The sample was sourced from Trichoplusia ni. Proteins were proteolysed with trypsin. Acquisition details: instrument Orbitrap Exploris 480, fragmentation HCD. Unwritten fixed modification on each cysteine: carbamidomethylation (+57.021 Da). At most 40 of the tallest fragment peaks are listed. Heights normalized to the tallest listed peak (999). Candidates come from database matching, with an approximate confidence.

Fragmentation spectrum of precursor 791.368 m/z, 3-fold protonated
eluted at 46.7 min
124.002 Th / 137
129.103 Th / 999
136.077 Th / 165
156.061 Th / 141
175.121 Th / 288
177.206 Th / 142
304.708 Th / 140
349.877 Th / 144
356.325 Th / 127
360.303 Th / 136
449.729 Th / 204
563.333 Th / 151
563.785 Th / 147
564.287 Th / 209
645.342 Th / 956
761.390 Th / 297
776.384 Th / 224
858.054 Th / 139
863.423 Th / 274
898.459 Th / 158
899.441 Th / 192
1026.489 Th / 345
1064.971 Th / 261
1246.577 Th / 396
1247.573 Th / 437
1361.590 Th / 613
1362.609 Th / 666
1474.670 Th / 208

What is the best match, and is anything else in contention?
* KVQEFEHIN[Deamidated]GYYSMPEMIR: 0.90

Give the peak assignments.
imm Y at 136.077, y1 at 175.121, b7^2 at 449.729, b9^2 at 563.785, y5 at 645.342, b6 at 761.390, y6 at 776.384, y7 at 863.423, b7 at 898.459, y8 at 1026.489, y10 at 1246.577, y10 iso1 at 1247.573, y11 at 1361.590, y12 at 1474.670

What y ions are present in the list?
y1, y5, y6, y7, y8, y10, y11 and y12.

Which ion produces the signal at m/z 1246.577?
Peak at m/z 1246.577, assigned y10: the last 10 residues (GYYSMPEMIR), charge 1+.